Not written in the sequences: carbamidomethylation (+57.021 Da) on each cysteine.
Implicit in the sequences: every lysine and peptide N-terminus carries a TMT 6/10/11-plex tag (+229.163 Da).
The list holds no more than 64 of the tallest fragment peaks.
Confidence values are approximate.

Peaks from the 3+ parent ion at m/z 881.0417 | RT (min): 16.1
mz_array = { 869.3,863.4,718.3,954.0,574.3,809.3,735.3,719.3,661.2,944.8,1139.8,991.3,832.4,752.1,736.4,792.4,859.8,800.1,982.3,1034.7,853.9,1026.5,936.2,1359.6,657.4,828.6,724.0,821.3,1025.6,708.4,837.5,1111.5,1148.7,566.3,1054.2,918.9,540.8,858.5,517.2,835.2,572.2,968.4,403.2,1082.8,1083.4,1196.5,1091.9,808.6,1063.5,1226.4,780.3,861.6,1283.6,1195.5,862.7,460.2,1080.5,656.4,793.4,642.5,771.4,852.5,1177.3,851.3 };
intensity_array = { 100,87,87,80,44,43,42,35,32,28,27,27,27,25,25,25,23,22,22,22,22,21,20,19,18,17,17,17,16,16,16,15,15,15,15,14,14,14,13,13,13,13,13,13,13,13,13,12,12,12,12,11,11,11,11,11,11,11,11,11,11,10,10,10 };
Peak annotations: y5 403.2; y6 460.2; y7 517.2; b6 572.2; y8 574.3; y17^2 642.5; y9 661.2; b15^2 708.4; y10 718.3; y10+i 719.3; y18^2 724.0; b7 735.3; b7+i 736.4; b16^2 752.1; b17-18^2 771.4; b17^2 780.3; b8 792.4; b8+i 793.4; b18^2 809.3; b19^2 837.5; y24^2 954.0; y12 968.4; b12 1080.5; b27^2 1148.7; b13 1195.5; b29-18^2 1196.5; y16 1226.4; y17 1283.6
Candidate peptides:
#1 GGGGGGYGSGGSS(+27.99)YGSGGGSYGSGGGGGGGR (confidence 80%)
#2 GGGGGGYGSGGS(+27.99)SYGSGGGSYGSGGGGGGGR (confidence 5%)
#3 something else (confidence 15%)
Same sequence; the site is what is uncertain.
Protein: Keratin, type II cytoskeletal 1 (KRT1, P04264) | Position in protein: 519-549 | Species: Homo sapiens

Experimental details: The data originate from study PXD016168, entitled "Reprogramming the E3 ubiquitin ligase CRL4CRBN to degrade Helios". This sample is of Homo sapiens origin. The protein sample was treated with trypsin for digestion. MS2 spectra: CID, acquired on Orbitrap Fusion Lumos. Fragment m/z values are accurate only to about 0.5.